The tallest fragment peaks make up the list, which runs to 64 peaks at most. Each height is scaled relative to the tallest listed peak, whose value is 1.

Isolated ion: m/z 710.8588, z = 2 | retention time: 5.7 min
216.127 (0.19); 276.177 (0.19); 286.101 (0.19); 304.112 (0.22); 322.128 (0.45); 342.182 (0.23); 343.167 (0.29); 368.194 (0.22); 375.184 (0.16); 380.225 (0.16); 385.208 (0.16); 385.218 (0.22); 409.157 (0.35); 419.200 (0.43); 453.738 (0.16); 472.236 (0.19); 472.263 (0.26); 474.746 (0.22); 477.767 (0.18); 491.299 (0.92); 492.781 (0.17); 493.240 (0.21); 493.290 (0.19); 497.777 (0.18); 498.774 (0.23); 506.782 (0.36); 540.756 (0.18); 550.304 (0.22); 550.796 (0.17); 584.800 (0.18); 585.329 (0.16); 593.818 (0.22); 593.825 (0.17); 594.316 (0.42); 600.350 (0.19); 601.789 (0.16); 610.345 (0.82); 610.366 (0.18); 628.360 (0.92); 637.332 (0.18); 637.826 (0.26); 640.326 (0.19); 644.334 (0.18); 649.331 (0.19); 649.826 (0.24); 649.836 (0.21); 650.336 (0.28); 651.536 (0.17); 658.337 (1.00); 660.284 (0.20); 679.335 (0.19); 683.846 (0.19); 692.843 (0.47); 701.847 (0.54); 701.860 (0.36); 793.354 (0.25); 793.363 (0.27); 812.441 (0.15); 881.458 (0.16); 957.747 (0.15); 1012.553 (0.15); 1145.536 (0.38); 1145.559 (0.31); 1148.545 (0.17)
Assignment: FKSKHPSSISSES
Probability correct: 99%
Modifications: none
Formula: C61H97N17O22
Bond coverage: 9 of 12
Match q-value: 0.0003
Measured neutral mass: 1419.703 Da
Residues the ladder does not order: S3-K4, P6-S7, S8-I9
Interpreted peaks: 304.112 (y3-18); 322.128 (y3); 385.208 (int(PSSI)); 409.157 (y4); 491.299 (b4); 497.777 (b9-18^2); 506.782 (b9^2); 550.304 (b10^2); 584.800 (b11-18^2); 593.818 (b11^2); 610.345 (b5-18); 628.360 (b5); 637.332 (y12^2); 649.331 (b12-18^2); 649.826 (b12-17^2); 649.836 (b12-18^2 iso1); 650.336 (b12-18^2 iso2); 658.337 (b12^2); 701.847 (p-18^2); 793.354 (y8); 812.441 (b7); 881.458 (b8-18); 1012.553 (b9); 1145.536 (y11)

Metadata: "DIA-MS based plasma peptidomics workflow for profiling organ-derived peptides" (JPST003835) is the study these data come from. The sample was prepared from Mus musculus. Sample conditions: material: muscle; extract: endogenous peptide extract. These are peptides measured without any protease digest. Acquired on timsTOF HT.